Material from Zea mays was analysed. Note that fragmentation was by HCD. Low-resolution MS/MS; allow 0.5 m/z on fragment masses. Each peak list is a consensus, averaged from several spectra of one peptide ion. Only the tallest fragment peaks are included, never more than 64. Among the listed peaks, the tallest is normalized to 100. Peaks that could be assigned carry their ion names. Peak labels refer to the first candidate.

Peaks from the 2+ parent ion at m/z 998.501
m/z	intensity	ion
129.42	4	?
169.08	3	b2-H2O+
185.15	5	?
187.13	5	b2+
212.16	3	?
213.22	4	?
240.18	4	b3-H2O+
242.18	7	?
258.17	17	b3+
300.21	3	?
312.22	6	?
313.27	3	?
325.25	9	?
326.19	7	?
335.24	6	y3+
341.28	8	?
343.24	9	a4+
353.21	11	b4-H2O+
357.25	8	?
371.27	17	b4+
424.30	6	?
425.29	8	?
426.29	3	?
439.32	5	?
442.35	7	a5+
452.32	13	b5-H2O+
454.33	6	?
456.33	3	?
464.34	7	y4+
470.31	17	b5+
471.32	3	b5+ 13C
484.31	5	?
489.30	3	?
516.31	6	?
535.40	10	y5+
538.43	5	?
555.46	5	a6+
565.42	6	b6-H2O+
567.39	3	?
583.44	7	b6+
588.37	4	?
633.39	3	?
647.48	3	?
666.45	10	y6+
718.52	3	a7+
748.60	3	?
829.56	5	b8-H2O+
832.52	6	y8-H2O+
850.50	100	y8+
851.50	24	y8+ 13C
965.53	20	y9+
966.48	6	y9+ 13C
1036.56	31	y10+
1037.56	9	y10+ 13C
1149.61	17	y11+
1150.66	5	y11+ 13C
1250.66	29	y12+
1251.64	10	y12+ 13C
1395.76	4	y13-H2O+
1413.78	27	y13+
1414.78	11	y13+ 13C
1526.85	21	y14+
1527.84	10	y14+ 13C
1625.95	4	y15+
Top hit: EGALVLYTLADPSMAESTK
How sure: near certain
PTMs: none
Chemical formula: C87H142N20O31S
Calculated monoisotopic mass: 1994.9871 Da
Explained intensity: 79%
Bond coverage: 14 of 18